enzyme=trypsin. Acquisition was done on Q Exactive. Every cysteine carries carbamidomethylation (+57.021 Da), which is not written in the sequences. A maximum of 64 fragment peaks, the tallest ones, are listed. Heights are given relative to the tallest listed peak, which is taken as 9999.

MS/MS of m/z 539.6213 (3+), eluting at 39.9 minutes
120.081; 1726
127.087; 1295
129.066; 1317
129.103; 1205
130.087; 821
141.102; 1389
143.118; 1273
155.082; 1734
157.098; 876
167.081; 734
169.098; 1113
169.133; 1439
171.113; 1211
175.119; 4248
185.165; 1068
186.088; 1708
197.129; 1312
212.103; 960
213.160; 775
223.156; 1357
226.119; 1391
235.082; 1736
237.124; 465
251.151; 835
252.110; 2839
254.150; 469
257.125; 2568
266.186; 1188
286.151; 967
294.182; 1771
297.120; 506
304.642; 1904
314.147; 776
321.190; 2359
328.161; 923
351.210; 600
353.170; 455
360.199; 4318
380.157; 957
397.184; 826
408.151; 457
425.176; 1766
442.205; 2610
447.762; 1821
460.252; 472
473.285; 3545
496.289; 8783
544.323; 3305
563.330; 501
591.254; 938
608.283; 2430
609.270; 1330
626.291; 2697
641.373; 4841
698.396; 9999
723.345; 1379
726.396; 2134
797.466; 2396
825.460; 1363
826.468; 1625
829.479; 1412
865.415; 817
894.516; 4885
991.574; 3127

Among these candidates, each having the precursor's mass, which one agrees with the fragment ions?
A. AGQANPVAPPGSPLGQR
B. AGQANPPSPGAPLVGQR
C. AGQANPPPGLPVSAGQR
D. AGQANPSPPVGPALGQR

The peptide is AGQANPSPPVGPALGQR (D).

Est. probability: 0.99
Ions assigned:
y1+ 175.119
y3+ 360.199
y4+ 473.285
y5+ 544.323
y6+ 641.373
y6++ 321.190
y7+ 698.396
y8+ 797.466
y9+ 894.516
y9++ 447.762
y10+ 991.574
y10++ 496.289
b2+ 129.066
b3+ 257.125
b4+ 328.161
b5+ 442.205
b7+ 626.291
b8+ 723.345
y2-NH3+ 286.151
b5-NH3+ 425.176
b7-H2O+ 608.283
b7-NH3+ 609.270
int GP-CO 127.087
int VG-CO 129.103
int PA-CO 141.102
int LG-CO 143.118
int GP 155.082
int VG 157.098
int PA 169.098
int PV-CO 169.133
int LG 171.113
int GQ 186.088
int PV 197.129
int NP 212.103
int GPA 226.119
int PVG 254.150
int PPV 294.182
int QAN 314.147